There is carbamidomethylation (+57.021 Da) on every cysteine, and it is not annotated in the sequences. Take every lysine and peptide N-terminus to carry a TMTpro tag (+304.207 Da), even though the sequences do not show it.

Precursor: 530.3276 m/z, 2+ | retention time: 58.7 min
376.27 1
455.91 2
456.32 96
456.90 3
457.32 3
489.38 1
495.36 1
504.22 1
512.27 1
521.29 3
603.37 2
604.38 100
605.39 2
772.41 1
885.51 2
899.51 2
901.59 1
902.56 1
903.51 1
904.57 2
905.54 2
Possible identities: {"AIDPAIR": "uncertain", "ALDPALR": "uncertain"}
I/L variants: identical fragment masses.
Observed mass: 1058.641 Da
Peaks accounted for (best match):
376.27 1 unknown
455.91 2 unknown
456.32 96 y4
456.90 3 unknown
457.32 3 unknown
489.38 1 unknown
495.36 1 unknown
504.22 1 unknown
512.27 1 unknown
521.29 3 prec-18^2
603.37 2 unknown
604.38 100 b3
605.39 2 b3 M+1
772.41 1 unknown
885.51 2 b6
899.51 2 unknown
901.59 1 unknown
902.56 1 unknown
903.51 1 unknown
904.57 2 unknown
905.54 2 unknown

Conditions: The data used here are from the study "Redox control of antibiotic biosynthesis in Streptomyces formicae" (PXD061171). Biological source: Streptomyces formicae. Enzyme used for proteolysis: trypsin. Instrument = Orbitrap Eclipse; fragmentation = CID. The fragment scans are low resolution (about ±0.5 m/z).